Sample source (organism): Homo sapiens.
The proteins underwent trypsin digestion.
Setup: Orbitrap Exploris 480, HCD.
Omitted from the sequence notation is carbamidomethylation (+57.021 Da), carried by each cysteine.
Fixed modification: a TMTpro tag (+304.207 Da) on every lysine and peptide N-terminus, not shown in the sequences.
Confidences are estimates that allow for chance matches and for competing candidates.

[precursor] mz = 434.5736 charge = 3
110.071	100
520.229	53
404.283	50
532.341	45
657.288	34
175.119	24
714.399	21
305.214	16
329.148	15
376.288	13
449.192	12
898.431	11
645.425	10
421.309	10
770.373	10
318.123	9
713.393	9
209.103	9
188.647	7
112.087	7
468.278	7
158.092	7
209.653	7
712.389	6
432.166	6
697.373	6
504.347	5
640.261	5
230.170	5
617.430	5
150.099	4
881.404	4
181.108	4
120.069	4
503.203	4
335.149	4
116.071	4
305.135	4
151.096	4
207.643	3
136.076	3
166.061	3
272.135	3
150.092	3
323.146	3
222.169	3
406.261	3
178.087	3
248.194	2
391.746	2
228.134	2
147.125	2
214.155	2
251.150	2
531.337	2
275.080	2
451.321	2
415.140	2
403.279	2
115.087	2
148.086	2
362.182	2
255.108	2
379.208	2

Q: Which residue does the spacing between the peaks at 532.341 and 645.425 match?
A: The step is 113.084; leucine or isoleucine (L/I) has residue mass 113.084 and matches it.

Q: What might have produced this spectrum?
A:
1) VQIHANCR, probability 0.99

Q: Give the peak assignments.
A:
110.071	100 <H immonium>
520.229	53 <y4>
404.283	50 <b1>
532.341	45 <b2>
657.288	34 <y5>
175.119	24 <y1>
714.399	21 <n/a>
305.214	16 <whole tag>
329.148	15 <y5++>
376.288	13 <a1>
449.192	12 <y3>
898.431	11 <y7>
645.425	10 <b3>
421.309	10 <n/a>
770.373	10 <y6>
318.123	9 <y2-NH3>
713.393	9 <n/a>
209.103	9 <internal HA>
188.647	7 <n/a>
112.087	7 <R-NH3 immonium>
468.278	7 <n/a>
158.092	7 <y1-NH3>
209.653	7 <n/a>
712.389	6 <n/a>
432.166	6 <y3-NH3>
697.373	6 <n/a>
504.347	5 <a2>
640.261	5 <y5-NH3>
230.170	5 <n/a>
617.430	5 <a3>
150.099	4 <n/a>
881.404	4 <y7-NH3>
181.108	4 <internal HA-CO>
120.069	4 <n/a>
503.203	4 <y4-NH3>
335.149	4 <y2>
116.071	4 <n/a>
305.135	4 <n/a>
151.096	4 <n/a>
207.643	3 <n/a>
136.076	3 <n/a>
166.061	3 <n/a>
272.135	3 <n/a>
150.092	3 <n/a>
323.146	3 <internal HAN>
222.169	3 <n/a>
406.261	3 <n/a>
178.087	3 <n/a>
248.194	2 <n/a>
391.746	2 <b4++>
228.134	2 <n/a>
147.125	2 <n/a>
214.155	2 <n/a>
251.150	2 <internal IH>
531.337	2 <n/a>
275.080	2 <internal NC>
451.321	2 <n/a>
415.140	2 <n/a>
403.279	2 <n/a>
115.087	2 <n/a>
148.086	2 <n/a>
362.182	2 <n/a>
255.108	2 <n/a>
379.208	2 <internal QIH>

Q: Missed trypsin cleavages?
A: None present.

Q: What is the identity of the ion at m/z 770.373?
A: The peak at m/z 770.373 belongs to y6, i.e. the last 6 residues (IHANCR), charge 1+.